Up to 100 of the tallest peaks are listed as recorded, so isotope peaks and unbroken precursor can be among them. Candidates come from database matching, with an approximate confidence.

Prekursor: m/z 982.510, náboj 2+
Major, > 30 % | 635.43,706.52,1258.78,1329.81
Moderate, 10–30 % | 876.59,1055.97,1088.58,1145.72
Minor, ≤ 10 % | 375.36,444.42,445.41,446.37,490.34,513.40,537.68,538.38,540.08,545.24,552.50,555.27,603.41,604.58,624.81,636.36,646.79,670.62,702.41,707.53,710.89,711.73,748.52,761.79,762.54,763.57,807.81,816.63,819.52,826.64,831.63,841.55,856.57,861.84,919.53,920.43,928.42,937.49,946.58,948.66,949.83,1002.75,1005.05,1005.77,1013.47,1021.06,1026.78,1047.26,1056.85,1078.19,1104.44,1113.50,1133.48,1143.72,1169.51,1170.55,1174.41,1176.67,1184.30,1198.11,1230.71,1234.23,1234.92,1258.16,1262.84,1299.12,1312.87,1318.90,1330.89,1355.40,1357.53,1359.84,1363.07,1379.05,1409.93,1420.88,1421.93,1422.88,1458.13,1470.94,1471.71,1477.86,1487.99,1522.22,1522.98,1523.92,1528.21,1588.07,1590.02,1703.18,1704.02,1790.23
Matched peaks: 1329.81: b12, 635.43: y5, 1258.78: b11, 706.52: y6, 1088.58: b9, 876.59: y8, 1145.72: b10, 761.79: y13^2+, 1590.02: b14, 1703.18: b15, 1330.89: b12 13C, 1005.77: y9, 1522.98: y13, 831.63: b7, 819.52: y7, 1790.23: b16, 826.64: y14^2+, 636.36: y5 13C, 707.53: y6 13C, 1262.84: y11, 1523.92: y13 13C, 702.41: b6, 1704.02: b15 13C
Peptide call: (cam)-AALELFEQEGLAPYLSR, 70%
Neutral mass: 1963.005 Da

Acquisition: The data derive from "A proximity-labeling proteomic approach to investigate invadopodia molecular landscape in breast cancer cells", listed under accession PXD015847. The biological material was derived from Homo sapiens. Sample details: strain: MDA-MB-231; material: cells; extract: avidin pulldown of biotinylated proteins. The proteins had been digested by trypsin. Spectrometer: LTQ Orbitrap Velos. Expect fragment mass errors of up to 0.5 m/z.